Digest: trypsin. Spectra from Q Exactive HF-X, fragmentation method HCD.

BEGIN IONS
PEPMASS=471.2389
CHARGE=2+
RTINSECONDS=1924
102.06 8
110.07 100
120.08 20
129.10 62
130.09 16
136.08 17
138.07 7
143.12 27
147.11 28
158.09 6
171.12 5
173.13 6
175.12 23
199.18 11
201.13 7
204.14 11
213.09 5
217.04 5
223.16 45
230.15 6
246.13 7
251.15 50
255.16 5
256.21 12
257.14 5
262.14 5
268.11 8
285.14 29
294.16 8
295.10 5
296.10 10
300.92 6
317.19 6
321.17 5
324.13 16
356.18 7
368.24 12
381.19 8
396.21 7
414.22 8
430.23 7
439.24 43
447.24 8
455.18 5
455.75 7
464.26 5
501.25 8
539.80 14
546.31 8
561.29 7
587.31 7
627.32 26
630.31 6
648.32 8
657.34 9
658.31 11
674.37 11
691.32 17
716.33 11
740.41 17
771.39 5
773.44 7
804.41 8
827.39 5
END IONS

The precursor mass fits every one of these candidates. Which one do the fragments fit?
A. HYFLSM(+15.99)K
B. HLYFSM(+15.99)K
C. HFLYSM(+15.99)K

Candidate B: HLYFSM(+15.99)K. The counts of b and y ions that match are 6 for A, 8 for B and 6 for C.

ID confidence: 0.99
Peak labels: y1 = 147.11; y2 = 294.16; y3 = 381.19; y5 = 691.32; y6 = 804.41; b2 = 251.15; b3 = 414.22; b4 = 561.29; b5 = 648.32; y1-H2O = 129.10; y1-NH3 = 130.09; y2-CH4SO = 230.15; y3-CH4SO = 317.19; y4-CH4SO = 464.26; y5-CH4SO = 627.32; y6-CH4SO = 740.41; b3-H2O = 396.21; b5-H2O = 630.31; a2 = 223.16; parent-CH4SO²⁺ = 439.24; Imm-H = 110.07; Imm-F = 120.08; Imm-Y = 136.08